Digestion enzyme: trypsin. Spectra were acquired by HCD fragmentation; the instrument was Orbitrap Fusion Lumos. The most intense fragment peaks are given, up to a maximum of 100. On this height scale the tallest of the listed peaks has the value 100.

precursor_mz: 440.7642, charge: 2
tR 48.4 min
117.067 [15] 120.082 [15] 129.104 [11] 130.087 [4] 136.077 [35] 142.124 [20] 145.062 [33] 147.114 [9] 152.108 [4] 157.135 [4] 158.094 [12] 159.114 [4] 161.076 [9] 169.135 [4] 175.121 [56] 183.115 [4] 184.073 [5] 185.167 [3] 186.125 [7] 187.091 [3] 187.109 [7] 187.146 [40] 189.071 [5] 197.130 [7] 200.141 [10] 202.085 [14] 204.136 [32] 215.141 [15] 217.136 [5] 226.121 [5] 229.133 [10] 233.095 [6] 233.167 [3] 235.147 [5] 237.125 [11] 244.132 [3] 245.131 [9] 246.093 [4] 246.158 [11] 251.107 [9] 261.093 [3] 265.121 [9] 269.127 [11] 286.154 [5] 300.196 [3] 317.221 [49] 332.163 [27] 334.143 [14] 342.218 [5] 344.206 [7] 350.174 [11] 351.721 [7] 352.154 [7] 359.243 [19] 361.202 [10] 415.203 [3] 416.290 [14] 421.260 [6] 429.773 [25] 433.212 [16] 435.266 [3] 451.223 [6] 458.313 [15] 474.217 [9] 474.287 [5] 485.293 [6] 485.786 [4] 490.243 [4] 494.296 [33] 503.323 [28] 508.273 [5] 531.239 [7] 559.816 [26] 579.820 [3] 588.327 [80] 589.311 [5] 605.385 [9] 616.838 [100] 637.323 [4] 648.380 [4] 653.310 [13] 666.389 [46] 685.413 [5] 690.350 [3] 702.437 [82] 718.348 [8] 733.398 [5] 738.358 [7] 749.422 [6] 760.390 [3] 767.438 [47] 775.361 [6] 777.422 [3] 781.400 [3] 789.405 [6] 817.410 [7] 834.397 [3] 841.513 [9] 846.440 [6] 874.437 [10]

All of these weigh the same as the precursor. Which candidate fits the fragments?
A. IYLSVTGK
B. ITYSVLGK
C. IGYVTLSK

B

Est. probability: 99%
Peak annotations: 129.104 = y1-H2O; 130.087 = y1-NH3; 136.077 = immonium Y; 147.114 = y1; 186.125 = y2-H2O; 187.109 = y2-NH3; 187.146 = a2; 197.130 = b2-H2O; 204.136 = y2; 215.141 = b2; 300.196 = y3-NH3; 317.221 = y3; 332.163 = internal-YSV-H2O; 334.143 = internal-TYS-H2O; 350.174 = internal-YSV; 352.154 = internal-TYS; 416.290 = y4; 451.223 = internal-TYSV; 503.323 = y5; 648.380 = y6-H2O; 666.389 = y6; 749.422 = y7-H2O; 767.438 = y7
Looks chimeric with: SGGMERPFVLAR [z=3] - 145.062 = b2; 175.121 = y1; 202.085 = b3; 246.158 = y2; 359.243 = y3; 458.313 = y4; 605.385 = y5; 702.437 = y6